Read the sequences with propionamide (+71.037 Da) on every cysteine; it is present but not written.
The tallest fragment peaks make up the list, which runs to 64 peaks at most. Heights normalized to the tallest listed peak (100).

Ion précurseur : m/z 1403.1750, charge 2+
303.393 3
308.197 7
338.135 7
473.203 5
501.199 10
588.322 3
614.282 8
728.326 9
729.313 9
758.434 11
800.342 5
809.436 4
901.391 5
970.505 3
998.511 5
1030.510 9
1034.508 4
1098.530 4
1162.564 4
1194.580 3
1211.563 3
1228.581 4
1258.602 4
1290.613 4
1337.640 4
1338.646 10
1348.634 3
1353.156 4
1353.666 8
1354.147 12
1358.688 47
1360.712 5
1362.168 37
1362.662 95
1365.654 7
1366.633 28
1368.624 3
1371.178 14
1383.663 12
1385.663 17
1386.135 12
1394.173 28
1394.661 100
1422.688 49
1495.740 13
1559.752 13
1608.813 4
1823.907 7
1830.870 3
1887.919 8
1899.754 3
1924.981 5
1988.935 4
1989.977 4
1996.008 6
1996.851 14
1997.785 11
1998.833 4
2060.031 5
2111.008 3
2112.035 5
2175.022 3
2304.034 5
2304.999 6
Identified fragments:
- y4, 588.322
- y6 +GL, 758.434
- y8 +M[Oxidation]E, 1034.508
- y9 +Q, 1162.564
- y11 +PY, 1422.688
- y12 +H, 1559.752
- y15 +GTL, 1830.870
- y16 +G, 1887.919
- y17 +T, 1988.935
- y18 +A, 2060.031
- y18^2, 1030.510
- y19 +D, 2175.022
- y22^2 +EYL, 1290.613
- b13, 1383.663
- y8-CH4SO, 970.505
- y11-CH4SO, 1358.688
- y12-CH4SO, 1495.740
- y18-CH4SO, 1996.008
- y18-CH4SO^2, 998.511
- b3-NH3, 338.135
- b4-NH3, 501.199
- b5-NH3, 614.282
- b6-H2O, 728.326
- b6-NH3, 729.313
- b7-NH3, 800.342
- b8-NH3, 901.391
- b12-H2O, 1228.581
- b13-H2O, 1365.654
- b13-NH3, 1366.633
- prec-CH4SO^2, 1371.178
- prec-H2O^2, 1394.173
- prec-NH3^2, 1394.661
ID: QPEYLDATGGTLHPYQM[Oxidation]EGLNWLR
Conf.: near certain
Runners-up: n/a
PTMs: oxidation on M17
Monoisotopic mass: 2804.3228 Da
Mass error: +4.5 ppm
Intensity explained: 58%
Bonds covered: 12 of 23
Taxon: Homo sapiens
Residues the ladder does not order: Q1-P2, E3-L5, G10-L12, P14-Y15, M17-E18, G19-L20, N21-R24

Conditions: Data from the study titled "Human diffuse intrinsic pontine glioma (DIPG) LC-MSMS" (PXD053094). The sample originates from Homo sapiens. Experimental condition: material: anti-Flag immunoprecipitate from whole-cell lysate; extract: Flag affinity pull-down, SDS-PAGE gel bands. The proteins had been digested by trypsin. MS instrument: Q Exactive HF | fragmentation: HCD.